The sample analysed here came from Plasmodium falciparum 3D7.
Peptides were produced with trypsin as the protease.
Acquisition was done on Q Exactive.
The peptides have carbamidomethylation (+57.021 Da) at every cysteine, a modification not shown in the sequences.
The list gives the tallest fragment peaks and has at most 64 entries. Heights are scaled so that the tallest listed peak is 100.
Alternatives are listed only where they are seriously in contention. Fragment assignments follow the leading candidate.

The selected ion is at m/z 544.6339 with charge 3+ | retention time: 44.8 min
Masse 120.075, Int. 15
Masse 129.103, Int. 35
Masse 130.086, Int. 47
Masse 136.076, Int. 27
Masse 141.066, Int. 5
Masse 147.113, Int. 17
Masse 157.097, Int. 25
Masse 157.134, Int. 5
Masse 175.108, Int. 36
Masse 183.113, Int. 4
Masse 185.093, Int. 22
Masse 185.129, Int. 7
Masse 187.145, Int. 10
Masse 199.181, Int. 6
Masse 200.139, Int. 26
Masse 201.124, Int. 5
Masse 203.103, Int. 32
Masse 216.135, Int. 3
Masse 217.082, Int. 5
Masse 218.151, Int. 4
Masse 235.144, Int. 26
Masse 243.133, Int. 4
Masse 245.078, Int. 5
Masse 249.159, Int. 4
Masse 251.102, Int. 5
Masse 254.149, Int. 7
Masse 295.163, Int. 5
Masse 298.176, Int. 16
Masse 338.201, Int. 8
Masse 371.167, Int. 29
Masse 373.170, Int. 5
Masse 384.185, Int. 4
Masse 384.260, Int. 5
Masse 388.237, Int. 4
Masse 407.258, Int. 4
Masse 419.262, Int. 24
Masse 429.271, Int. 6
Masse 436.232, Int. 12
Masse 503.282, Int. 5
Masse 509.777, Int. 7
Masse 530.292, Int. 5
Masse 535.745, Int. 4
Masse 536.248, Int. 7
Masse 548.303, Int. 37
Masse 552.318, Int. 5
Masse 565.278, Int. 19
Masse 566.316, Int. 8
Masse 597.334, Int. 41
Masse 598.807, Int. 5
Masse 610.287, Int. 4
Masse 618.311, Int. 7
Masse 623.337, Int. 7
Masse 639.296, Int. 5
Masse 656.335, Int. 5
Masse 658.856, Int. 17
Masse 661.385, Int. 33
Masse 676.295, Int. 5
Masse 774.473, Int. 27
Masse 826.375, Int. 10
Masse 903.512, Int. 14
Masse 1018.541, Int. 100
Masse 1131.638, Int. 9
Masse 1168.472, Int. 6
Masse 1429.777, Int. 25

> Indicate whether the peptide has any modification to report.
Yes, the peptide is modified: deamidation on N7.

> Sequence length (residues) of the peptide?
Length: 15 residues.

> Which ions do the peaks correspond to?
y1-H2O at 129.103; y1-NH3 at 130.086; y1 at 147.113; int. IA-CO at 157.134; a2 at 175.108; b2-H2O at 185.093; int. IA at 185.129; b2 at 203.103; int. SK at 216.135; int. N[Deamidated]E-CO at 217.082; int. EL at 243.133; int. N[Deamidated]E at 245.078; b3-H2O at 298.176; y4 at 419.262; y9++ at 509.777; y5-H2O at 530.292; y5 at 548.303; y10++ at 566.316; y11++ at 623.337; y12++ at 658.856; y6 at 661.385; y7 at 774.473; y8 at 903.512; y9 at 1018.541; y13 at 1429.777

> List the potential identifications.
TTIANIN[Deamidated]ELIEGSKK - 99%

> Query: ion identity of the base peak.
The annotation at m/z 1018.541 is y9, which stands for the last 9 residues (NELIEGSKK), charge 1+.

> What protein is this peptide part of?
Merozoite surface protein 1 (MSP1, Q8I0U8), residues 262 to 276.

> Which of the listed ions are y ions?
y1, y4, y5, y6, y7, y8, y9, y10, y11, y12 and y13.

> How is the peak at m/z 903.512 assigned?
The ion y8 accounts for m/z 903.512: the last 8 residues (ELIEGSKK), charge 1+.